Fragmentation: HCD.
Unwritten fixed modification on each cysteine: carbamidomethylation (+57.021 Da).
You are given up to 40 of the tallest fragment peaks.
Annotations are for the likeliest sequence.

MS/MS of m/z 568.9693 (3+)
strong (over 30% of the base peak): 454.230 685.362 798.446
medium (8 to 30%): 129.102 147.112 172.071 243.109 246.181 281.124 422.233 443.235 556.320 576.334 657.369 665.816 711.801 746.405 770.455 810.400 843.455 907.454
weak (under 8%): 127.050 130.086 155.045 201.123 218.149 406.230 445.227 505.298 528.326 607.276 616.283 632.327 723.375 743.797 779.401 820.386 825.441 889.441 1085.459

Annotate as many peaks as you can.
b6 685.36, y9++ 454.23, b7 798.45, y9 907.45, y9-CH4SO 843.46, b5 556.32, y1 147.11, y1-H2O 129.10, a7 770.46, y8 810.40, y8-CH4SO 746.41, a6 657.37, b4 443.24, y9-CH4SO++ 422.23, y6 576.33, y1-NH3 130.09, y7 723.38, y4 406.23, y5 505.30, y9-H2O 889.44, internal-SI 201.12, y9-H2O++ 445.23, a5 528.33

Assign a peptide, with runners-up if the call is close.
#1 RQASIELPSM[+15.9949]AVASTK (99%)